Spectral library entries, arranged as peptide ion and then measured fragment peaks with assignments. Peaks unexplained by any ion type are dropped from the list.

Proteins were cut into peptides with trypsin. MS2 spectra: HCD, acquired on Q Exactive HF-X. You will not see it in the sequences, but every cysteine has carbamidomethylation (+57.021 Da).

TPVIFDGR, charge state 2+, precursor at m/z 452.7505
120.081 999 Imm-F
158.093 23 y1-NH3
169.134 110 int. PV-CO
171.113 88 a2
175.120 104 y1
181.097 19 b2-H2O
197.129 84 int. PV
199.109 68 b2
232.141 158 y2
235.109 134 int. FD-CO
263.104 70 int. FD
280.167 14 b3-H2O
298.178 61 b3
347.167 22 y3
402.225 27 y7++
494.238 115 y4
607.322 232 y5
706.391 132 y6
803.447 27 y7
Estimated confidence: 99%

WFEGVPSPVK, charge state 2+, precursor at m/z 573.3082
120.082 666 Imm-F
129.103 622 y1-H2O
130.087 397 y1-NH3
147.114 690 y1
159.092 999 Imm-W
306.161 611 a2
343.236 634 y3
381.214 182 int. VPSP
527.321 951 y5
683.413 385 y7
812.457 593 y8
959.525 361 y9
Estimated confidence: 99%

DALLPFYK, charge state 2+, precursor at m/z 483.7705
120.082 486 Imm-F
129.103 286 y1-H2O
130.087 115 y1-NH3
136.076 289 Imm-Y
147.113 215 y1
159.077 740 a2
187.072 539 b2
272.162 104 a3
292.168 81 y2-H2O
310.177 502 y2
358.215 63 int. LPF
408.193 178 int. PFY
457.247 143 y3
554.300 999 y4
667.385 274 y5
780.469 141 y6
Estimated confidence: 99%

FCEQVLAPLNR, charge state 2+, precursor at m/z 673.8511
120.082 596 Imm-F
133.044 98 Imm-C(cam)
175.120 300 y1
258.109 78 int. EQ
262.087 73 int. CE-CO
280.112 124 a2
290.082 135 int. CE
308.107 495 b2
418.140 199 int. CEQ
437.151 163 b3
482.273 145 y4-NH3
499.301 737 y4
565.209 142 b4
570.339 639 y5
683.423 999 y6
782.493 431 y7
910.552 266 y8
1039.595 410 y9
Estimated confidence: 99%